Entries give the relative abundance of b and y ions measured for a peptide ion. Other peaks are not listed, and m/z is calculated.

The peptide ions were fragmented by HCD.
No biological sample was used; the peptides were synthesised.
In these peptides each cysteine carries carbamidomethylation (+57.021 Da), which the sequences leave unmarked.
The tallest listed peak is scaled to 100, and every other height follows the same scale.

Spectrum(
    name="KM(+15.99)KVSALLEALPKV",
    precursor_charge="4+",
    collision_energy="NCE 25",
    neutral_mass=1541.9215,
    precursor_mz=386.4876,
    peak_list=[
    (343.234,100.0,"y3"),
    (544.313,23.0,"b10 2+"),
    (444.273,19.0,"b8 2+"),
    (508.794,19.0,"b9 2+"),
    (246.181,17.0,"y2"),
    (387.731,14.0,"b7 2+"),
    (527.355,11.0,"y5"),
    (172.121,9.0,"y3 2+"),
    (456.318,8.0,"y4"),
    (774.454,7.0,"b7"),
    (118.086,3.0,"y1"),
    (228.663,3.0,"y4 2+"),
    (503.301,3.0,"b4"),
    (661.370,3.0,"b6"),
    (385.245,2.0,"y7 2+"),
    (590.333,2.0,"b5"),
    (276.138,1.0,"b2"),
    (656.398,1.0,"y6")
]
)

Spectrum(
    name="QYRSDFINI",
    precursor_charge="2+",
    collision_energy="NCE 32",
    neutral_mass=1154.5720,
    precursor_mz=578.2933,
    peak_list=[
    (797.358,100.0,"b6"),
    (910.442,50.0,"b7"),
    (650.289,49.0,"b5"),
    (132.102,19.0,"y1"),
    (246.145,19.0,"y2"),
    (1024.485,19.0,"b8")
]
)

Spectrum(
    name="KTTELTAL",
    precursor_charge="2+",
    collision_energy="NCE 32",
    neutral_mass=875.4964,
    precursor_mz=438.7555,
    peak_list=[
    (132.102,100.0,"y1"),
    (203.139,44.0,"y2"),
    (460.240,32.0,"b4"),
    (745.409,21.0,"b7"),
    (573.324,19.0,"b5"),
    (674.372,18.0,"b6"),
    (331.198,6.0,"b3"),
    (230.150,5.0,"b2")
]
)

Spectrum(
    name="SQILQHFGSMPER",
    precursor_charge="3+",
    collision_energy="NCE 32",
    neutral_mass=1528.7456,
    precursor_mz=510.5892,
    peak_list=[
    (216.098,100.0,"b2"),
    (823.377,88.0,"y7"),
    (676.308,84.0,"y6"),
    (480.721,80.0,"y8 2+"),
    (657.835,72.0,"y11 2+"),
    (960.436,52.0,"y8"),
    (601.293,45.0,"y10 2+"),
    (401.214,35.0,"y3"),
    (175.119,16.0,"y1"),
    (544.751,14.0,"y9 2+"),
    (619.287,13.0,"y5"),
    (329.182,12.0,"b3"),
    (1088.494,12.0,"y9"),
    (532.255,11.0,"y4"),
    (201.111,3.0,"y3 2+"),
    (304.162,3.0,"y2"),
    (442.266,2.0,"b4"),
    (707.383,1.0,"b6"),
    (1201.578,1.0,"y10")
]
)

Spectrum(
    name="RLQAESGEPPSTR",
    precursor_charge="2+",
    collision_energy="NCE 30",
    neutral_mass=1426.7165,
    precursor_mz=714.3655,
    peak_list=[
    (557.304,100.0,"y5"),
    (871.427,99.0,"b8"),
    (175.119,15.0,"y1"),
    (830.400,9.0,"y8"),
    (598.331,8.0,"b5"),
    (1271.623,8.0,"y12"),
    (1253.612,5.0,"b12"),
    (742.384,4.0,"b7"),
    (436.217,3.0,"b8 2+"),
    (685.363,3.0,"b6"),
    (968.480,3.0,"b9"),
    (1152.564,3.0,"b11"),
    (1030.480,2.0,"y10")
]
)

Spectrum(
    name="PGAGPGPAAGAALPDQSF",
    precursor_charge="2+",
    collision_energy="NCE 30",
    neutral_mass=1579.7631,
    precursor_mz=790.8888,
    peak_list=[
    (988.521,100.0,"b13"),
    (593.257,80.0,"y5"),
    (875.437,46.0,"b12"),
    (166.086,26.0,"y1"),
    (253.118,21.0,"y2"),
    (676.341,18.0,"b9"),
    (706.341,17.0,"y6"),
    (804.400,14.0,"b11"),
    (605.304,10.0,"b8"),
    (381.177,8.0,"y3"),
    (1200.601,7.0,"b15"),
    (437.214,6.0,"b6"),
    (733.363,6.0,"b10"),
    (283.140,4.0,"b4"),
    (380.193,4.0,"b5"),
    (1201.585,4.0,"y13"),
    (155.081,3.0,"b2"),
    (226.119,3.0,"b3"),
    (534.267,3.0,"b7"),
    (1328.659,3.0,"b16"),
    (496.204,2.0,"y4"),
    (905.436,2.0,"y9")
]
)

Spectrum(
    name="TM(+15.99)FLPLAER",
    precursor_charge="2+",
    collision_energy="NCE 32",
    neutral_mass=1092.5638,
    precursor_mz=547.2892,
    peak_list=[
    (585.336,100.0,"y5"),
    (845.488,76.0,"y7"),
    (249.090,46.0,"b2"),
    (396.159,36.0,"b3"),
    (698.420,24.0,"y6"),
    (175.119,7.0,"y1"),
    (293.171,3.0,"y5 2+"),
    (375.199,3.0,"y3"),
    (509.243,3.0,"b4"),
    (304.162,2.0,"y2"),
    (488.283,2.0,"y4")
]
)

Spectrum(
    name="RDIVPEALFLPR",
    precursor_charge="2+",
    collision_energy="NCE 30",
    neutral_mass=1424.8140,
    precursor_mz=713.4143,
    peak_list=[
    (1154.693,100.0,"y10"),
    (942.541,94.0,"y8"),
    (272.135,63.0,"b2"),
    (710.383,63.0,"b6"),
    (716.445,61.0,"y6"),
    (1041.573,59.0,"b9"),
    (1269.720,46.0,"y11"),
    (894.504,42.0,"b8"),
    (175.119,41.0,"y1"),
    (272.172,33.0,"y2"),
    (484.288,29.0,"b4"),
    (781.420,29.0,"b7"),
    (447.756,21.0,"b8 2+"),
    (391.214,19.0,"b7 2+"),
    (385.219,9.0,"b3"),
    (532.324,9.0,"y4"),
    (471.774,5.0,"y8 2+"),
    (521.290,5.0,"b9 2+")
]
)

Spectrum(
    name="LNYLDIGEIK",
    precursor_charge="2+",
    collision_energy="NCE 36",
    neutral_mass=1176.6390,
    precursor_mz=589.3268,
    peak_list=[
    (228.134,100.0,"b2"),
    (674.372,85.0,"y6"),
    (559.345,61.0,"y5"),
    (446.261,55.0,"y4"),
    (787.456,52.0,"y7"),
    (260.197,47.0,"y2"),
    (950.519,45.0,"y8"),
    (147.113,24.0,"y1"),
    (391.198,22.0,"b3"),
    (1064.562,17.0,"y9"),
    (389.239,6.0,"y3"),
    (619.309,2.0,"b5")
]
)

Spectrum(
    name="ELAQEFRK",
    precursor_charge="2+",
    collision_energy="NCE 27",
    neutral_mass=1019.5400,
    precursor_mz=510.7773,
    peak_list=[
    (778.421,100.0,"y6"),
    (389.714,70.9,"y6 2+"),
    (707.383,43.6,"y5"),
    (579.325,37.1,"y4"),
    (243.134,30.6,"b2"),
    (446.256,29.0,"y7 2+"),
    (450.282,21.0,"y3"),
    (354.195,9.7,"y5 2+"),
    (874.442,8.1,"b7"),
    (147.113,6.5,"y1"),
    (303.214,6.5,"y2"),
    (314.171,6.5,"b3"),
    (437.725,3.2,"b7 2+"),
    (442.230,3.2,"b4"),
    (571.272,3.2,"b5"),
    (891.505,3.2,"y7")
]
)

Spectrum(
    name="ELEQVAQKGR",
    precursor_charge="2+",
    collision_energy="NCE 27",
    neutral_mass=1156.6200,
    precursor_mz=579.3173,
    peak_list=[
    (559.331,100.0,"y5"),
    (458.254,62.0,"y8 2+"),
    (658.399,47.0,"y6"),
    (786.458,37.0,"y7"),
    (915.501,34.0,"y8"),
    (514.796,28.0,"y9 2+"),
    (488.294,23.0,"y4"),
    (393.733,22.0,"y7 2+"),
    (243.134,20.0,"b2"),
    (232.140,19.0,"y2"),
    (360.235,18.0,"y3"),
    (500.235,15.0,"b4"),
    (599.304,14.0,"b5"),
    (372.177,12.0,"b3"),
    (670.341,6.0,"b6"),
    (175.119,5.0,"y1"),
    (798.399,3.0,"b7"),
    (983.516,2.0,"b9"),
    (926.494,1.0,"b8")
]
)